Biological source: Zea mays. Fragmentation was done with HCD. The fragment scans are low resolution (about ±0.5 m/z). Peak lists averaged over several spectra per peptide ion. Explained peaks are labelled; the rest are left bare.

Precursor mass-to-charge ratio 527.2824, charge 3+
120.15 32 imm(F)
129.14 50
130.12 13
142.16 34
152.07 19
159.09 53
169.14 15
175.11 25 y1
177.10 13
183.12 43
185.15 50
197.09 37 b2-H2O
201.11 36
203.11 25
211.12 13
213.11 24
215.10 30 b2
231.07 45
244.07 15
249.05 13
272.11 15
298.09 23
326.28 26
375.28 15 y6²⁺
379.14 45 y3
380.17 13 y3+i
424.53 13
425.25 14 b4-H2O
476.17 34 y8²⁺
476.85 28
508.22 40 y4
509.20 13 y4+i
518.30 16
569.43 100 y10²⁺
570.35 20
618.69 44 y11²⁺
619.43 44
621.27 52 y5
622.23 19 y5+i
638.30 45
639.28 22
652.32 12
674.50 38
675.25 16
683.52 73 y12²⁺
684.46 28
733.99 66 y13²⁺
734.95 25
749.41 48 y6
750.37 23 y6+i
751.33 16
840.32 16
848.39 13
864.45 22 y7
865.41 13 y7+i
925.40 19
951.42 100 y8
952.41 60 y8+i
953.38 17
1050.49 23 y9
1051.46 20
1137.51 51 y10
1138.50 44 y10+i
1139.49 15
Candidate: LTEVSVSDKLEGFR (99%)
Formula: C69H114N18O24; Theoretical neutral mass: 1578.8253 Da; Explained intensity: 52%; Order not fixed by the main ion series: G12-F13